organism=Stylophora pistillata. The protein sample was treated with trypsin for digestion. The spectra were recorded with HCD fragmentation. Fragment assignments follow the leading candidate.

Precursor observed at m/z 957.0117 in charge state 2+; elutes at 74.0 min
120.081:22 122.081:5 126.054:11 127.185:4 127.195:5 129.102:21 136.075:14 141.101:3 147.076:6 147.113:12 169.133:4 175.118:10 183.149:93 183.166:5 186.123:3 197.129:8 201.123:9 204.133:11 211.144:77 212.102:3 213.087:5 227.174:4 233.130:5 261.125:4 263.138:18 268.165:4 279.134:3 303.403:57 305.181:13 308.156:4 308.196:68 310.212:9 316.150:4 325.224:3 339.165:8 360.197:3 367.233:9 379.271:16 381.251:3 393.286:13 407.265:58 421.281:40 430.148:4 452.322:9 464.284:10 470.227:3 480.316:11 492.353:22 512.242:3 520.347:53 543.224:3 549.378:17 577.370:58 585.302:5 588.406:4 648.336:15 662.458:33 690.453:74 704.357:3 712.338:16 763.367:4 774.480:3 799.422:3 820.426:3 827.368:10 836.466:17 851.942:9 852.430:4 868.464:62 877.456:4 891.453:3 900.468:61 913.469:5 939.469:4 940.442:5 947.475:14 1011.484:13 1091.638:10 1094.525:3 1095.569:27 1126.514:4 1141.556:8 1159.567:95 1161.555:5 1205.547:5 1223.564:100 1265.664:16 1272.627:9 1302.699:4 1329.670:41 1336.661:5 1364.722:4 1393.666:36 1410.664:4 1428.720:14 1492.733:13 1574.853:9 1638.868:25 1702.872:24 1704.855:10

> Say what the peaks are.
m/z 147.11: y1
m/z 204.13: y2
m/z 305.18: y3
m/z 712.34: y6
m/z 827.37: y7
m/z 940.44: y8
m/z 1011.48: y9
m/z 1126.51: y10
m/z 1223.56: y11
m/z 1336.66: y12
m/z 1393.67: y13
m/z 1492.73: y14
m/z 1702.87: y16
m/z 851.94: y16++
m/z 900.47: y17++
m/z 211.14: b2
m/z 308.20: b3
m/z 421.28: b4
m/z 520.35: b5
m/z 577.37: b6
m/z 690.45: b7
m/z 129.10: y1-H2O
m/z 186.12: y2-H2O
m/z 648.34: y6-CH4SO
m/z 763.37: y7-CH4SO
m/z 1159.57: y11-CH4SO
m/z 1205.55: y11-H2O
m/z 1329.67: y13-CH4SO
m/z 1638.87: y16-CH4SO
m/z 868.46: y17-CH4SO++
m/z 891.45: y17-H2O++
m/z 183.15: a2
m/z 393.29: a4
m/z 492.35: a5
m/z 549.38: a6
m/z 662.46: a7
m/z 213.09: int(PD)
m/z 233.13: int(M(ox)L-CO)
m/z 261.13: int(M(ox)L)
m/z 268.17: int(GLP)
m/z 310.21: int(PLV)
m/z 367.23: int(PLVG)
m/z 407.27: int(PPLV)
m/z 464.28: int(PPLVG)
m/z 480.32: int(PLVGL)

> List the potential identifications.
LPPLVGLPDALDM(ox)M(ox)LTGK [99%]

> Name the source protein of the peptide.
Trifunctional enzyme subunit alpha, mitochondrial (HADHA, A0A2B4SHH5), residues 179 to 196.